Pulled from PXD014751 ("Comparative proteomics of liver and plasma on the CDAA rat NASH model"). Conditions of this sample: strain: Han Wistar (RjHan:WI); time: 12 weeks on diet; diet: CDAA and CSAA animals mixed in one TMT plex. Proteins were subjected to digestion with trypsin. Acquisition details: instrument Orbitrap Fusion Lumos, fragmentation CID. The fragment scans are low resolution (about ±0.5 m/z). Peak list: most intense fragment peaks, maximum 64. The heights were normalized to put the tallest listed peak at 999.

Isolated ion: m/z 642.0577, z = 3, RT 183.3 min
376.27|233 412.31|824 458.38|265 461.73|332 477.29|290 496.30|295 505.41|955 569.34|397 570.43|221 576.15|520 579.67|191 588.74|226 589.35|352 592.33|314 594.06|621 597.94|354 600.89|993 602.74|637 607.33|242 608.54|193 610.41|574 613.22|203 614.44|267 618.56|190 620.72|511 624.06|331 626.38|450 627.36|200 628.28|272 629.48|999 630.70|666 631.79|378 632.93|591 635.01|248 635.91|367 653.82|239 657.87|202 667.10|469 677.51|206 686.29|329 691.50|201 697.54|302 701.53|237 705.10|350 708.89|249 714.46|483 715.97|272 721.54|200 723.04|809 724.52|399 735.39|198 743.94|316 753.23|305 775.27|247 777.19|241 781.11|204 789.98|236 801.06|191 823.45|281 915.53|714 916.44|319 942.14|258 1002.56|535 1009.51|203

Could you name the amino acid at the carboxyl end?
Lysine, symbol K.

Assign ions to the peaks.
[(376.27, "y1+"), (412.31, "b5++"), (458.38, "y6++"), (461.73, "b6++"), (477.29, "y2+"), (496.30, "b7-H2O++"), (505.41, "b7++"), (589.35, "b3+"), (592.33, "y3+"), (610.41, "b9++"), (667.10, "b10++"), (686.29, "b4+"), (724.52, "b11++"), (775.27, "b12++"), (823.45, "b5+"), (915.53, "y6+"), (916.44, "y6+ iso1"), (1002.56, "y7+"), (1009.51, "b7+")]

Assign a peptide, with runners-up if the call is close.
[TMT6plex]-IFVPHVSPLLDTK[TMT6plex] [almost certain]

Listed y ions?
y1, y2, y3, y6 and y7.

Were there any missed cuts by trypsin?
No, none.

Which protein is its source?
Secernin 3 (Scrn3, A0A0G2K189), residues 311 to 323.